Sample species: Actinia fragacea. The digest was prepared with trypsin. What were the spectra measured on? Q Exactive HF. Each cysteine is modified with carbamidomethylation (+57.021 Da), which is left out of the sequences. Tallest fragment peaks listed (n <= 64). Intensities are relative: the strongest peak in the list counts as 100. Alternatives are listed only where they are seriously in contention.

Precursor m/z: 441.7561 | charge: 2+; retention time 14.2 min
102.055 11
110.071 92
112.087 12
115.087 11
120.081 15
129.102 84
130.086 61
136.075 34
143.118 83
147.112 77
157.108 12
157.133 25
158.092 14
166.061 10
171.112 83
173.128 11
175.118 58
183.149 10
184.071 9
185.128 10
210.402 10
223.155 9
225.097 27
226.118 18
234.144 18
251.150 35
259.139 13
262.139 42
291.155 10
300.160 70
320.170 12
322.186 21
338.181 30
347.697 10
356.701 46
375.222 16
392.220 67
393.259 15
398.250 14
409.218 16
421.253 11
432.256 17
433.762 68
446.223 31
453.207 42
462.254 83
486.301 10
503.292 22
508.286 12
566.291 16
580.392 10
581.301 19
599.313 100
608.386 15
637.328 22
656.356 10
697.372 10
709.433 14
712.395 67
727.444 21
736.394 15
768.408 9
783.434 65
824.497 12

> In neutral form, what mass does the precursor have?
It is 881.498 Da, since (m/z − 1.00728) × 2 gives that value.

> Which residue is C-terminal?
Lysine, i.e. K.

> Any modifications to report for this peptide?
Modifications to report: none.

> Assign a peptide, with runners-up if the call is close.
AVIHDISK, probability 90%

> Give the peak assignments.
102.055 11 none
110.071 92 Imm-H
112.087 12 none
115.087 11 none
120.081 15 none
129.102 84 y1-H2O
130.086 61 y1-NH3
136.075 34 none
143.118 83 a2
147.112 77 y1
157.108 12 none
157.133 25 none
158.092 14 none
166.061 10 none
171.112 83 b2
173.128 11 none
175.118 58 none
183.149 10 none
184.071 9 none
185.128 10 none
210.402 10 none
223.155 9 int. IH-CO
225.097 27 none
226.118 18 none
234.144 18 y2
251.150 35 int. IH
259.139 13 none
262.139 42 none
291.155 10 y5-H2O++
300.160 70 y5++
320.170 12 none
322.186 21 none
338.181 30 none
347.697 10 y6-H2O++
356.701 46 y6++
375.222 16 none
392.220 67 none
393.259 15 a4
398.250 14 none
409.218 16 none
421.253 11 b4
432.256 17 none
433.762 68 none
446.223 31 none
453.207 42 int. HDIS
462.254 83 y4
486.301 10 none
503.292 22 none
508.286 12 none
566.291 16 none
580.392 10 none
581.301 19 y5-H2O
599.313 100 y5
608.386 15 none
637.328 22 none
656.356 10 none
697.372 10 none
709.433 14 none
712.395 67 y6
727.444 21 none
736.394 15 b7
768.408 9 none
783.434 65 none
824.497 12 none
Further peaks fit a co-eluting peptide: RQLPITR [z=2] - y1 175.118, b3 398.250, y4 486.301, b5 608.386, b6 709.433, y6 727.444